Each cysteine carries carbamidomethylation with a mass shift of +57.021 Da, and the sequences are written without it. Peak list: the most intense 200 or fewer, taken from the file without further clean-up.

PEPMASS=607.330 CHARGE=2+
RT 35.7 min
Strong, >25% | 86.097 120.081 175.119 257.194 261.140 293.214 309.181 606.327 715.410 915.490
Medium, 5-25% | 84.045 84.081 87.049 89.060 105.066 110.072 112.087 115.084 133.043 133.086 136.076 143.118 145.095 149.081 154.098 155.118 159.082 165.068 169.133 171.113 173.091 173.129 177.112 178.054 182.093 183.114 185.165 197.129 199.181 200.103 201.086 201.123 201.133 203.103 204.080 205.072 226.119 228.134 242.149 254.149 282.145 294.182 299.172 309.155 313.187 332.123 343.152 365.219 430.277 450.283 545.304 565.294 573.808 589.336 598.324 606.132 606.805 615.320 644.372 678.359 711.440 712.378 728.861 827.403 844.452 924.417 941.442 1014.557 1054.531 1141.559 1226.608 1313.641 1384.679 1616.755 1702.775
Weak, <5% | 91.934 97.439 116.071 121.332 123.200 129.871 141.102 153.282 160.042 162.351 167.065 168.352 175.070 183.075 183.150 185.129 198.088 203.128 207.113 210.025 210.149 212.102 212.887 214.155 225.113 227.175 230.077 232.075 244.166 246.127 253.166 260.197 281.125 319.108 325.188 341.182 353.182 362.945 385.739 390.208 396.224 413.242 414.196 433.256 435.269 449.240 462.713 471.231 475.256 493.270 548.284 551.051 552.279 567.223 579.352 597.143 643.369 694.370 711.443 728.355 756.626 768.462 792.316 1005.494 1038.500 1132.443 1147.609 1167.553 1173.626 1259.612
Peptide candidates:
1. QAVAEAVDAAIR - near certain, 99%
Modifications: none
Molecular formula: C51H88N16O18
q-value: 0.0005
Source protein: YbaK/aminoacyl-tRNA synthetase-associated domain-containing protein (LOC112295266, A0A2K1J209)
Precursor neutral mass: 1212.645 Da
Marked peaks: imm E-H2O = 84.045; imm L/I = 86.097; imm R-NH3 = 112.087; y1 = 175.119; b2-H2O = 182.093; b2-NH3 = 183.075; b2 = 200.103; int(AVA) = 242.149; b3-NH3 = 282.145; b3 = 299.172; b4-NH3 = 353.182; y4 = 430.277; y9-H2O++ = 449.240; y5 = 545.304; b6-H2O = 552.279; p-H2O++ = 598.324; y6 = 644.372; y7 = 715.410; y8 = 844.452; y9 = 915.490; y10 = 1014.557
Likely co-fragmented peptide: ASLNDFDRFK (2+, m/z 606.80): y2 = 294.182; y3 = 450.283; y5 = 712.378; y6 = 827.403; y7 = 941.442; y8 = 1054.531; y9 = 1141.559

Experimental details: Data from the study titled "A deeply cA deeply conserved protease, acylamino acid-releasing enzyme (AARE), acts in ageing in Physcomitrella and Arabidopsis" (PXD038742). Conditions of this sample: organism: Physcomitrella patens. Protease for the digest: trypsin. Instrument of acquisition: Q Exactive.